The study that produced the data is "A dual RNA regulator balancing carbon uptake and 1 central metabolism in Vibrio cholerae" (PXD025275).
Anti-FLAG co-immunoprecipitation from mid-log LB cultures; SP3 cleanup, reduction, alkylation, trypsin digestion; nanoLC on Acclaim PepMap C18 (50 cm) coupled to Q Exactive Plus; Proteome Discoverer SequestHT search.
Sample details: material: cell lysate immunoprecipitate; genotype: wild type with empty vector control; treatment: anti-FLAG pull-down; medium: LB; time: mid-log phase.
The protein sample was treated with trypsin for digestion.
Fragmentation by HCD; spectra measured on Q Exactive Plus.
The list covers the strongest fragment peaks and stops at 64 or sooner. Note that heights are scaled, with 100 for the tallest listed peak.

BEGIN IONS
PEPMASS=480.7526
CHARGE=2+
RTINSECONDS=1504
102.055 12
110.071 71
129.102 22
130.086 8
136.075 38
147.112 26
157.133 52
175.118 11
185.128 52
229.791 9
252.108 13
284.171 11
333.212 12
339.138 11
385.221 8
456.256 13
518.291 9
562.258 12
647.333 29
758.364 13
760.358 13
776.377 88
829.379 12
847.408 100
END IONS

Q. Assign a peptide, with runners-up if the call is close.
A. IAEEGQSVK
Assignment confidence: 99%

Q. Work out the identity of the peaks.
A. 102.055 E immonium; 129.102 y1-18; 130.086 y1-17; 147.112 y1; 157.133 a2; 185.128 b2; 333.212 y3; 518.291 y5; 647.333 y6; 758.364 y7-18; 776.377 y7; 847.408 y8

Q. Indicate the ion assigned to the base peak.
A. The ion at m/z 847.408 is y8, corresponding to the last 8 residues (AEEGQSVK), charge 1+.

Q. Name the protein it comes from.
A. PTS system glucose-specific EIIA component (VC_0964, Q9KTD8), residues 107 to 115.

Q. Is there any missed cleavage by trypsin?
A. No.

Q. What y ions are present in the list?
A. y1, y3, y5, y6, y7 and y8.